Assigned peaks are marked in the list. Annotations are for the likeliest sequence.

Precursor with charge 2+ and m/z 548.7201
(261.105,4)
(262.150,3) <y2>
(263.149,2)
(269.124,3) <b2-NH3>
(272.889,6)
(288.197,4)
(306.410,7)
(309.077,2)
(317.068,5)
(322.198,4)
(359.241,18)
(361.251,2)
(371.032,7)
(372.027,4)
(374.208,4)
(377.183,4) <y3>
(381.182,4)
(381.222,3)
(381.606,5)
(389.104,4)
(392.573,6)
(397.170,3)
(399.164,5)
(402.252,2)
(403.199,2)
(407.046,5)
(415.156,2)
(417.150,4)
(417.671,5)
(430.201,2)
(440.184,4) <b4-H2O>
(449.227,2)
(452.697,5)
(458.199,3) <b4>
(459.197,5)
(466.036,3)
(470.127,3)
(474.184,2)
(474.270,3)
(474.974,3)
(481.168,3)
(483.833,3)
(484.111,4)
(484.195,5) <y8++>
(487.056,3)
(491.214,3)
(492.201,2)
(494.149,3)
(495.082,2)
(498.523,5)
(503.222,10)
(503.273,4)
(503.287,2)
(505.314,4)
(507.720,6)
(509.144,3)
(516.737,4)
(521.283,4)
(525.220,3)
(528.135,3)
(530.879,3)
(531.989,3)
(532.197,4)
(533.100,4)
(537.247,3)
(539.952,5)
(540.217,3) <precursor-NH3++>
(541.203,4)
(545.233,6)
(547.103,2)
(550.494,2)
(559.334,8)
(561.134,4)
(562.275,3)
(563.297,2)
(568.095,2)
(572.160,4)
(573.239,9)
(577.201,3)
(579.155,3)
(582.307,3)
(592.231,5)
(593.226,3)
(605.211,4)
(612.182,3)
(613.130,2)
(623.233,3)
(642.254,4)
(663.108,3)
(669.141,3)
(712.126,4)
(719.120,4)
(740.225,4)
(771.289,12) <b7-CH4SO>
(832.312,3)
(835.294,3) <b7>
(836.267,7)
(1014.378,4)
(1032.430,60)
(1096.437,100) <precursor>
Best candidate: ERGDDM[Oxidation]DSR [90%]
PTMs: oxidation on M6
Molecular formula: C39H65N15O20S
Theoretical neutral mass: 1095.4251 Da
Mass error: +0.5 ppm
Bonds covered: 4 of 8
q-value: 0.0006
Protein's organism: Caulobacter vibrioides

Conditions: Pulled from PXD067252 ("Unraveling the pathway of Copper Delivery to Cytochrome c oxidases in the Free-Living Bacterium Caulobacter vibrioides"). The sample material stems from Caulobacter vibrioides NA1000. Conditions of this sample: strain: NA1000; material: whole cells. Proteolysis was carried out with trypsin. Instrument: timsTOF Pro.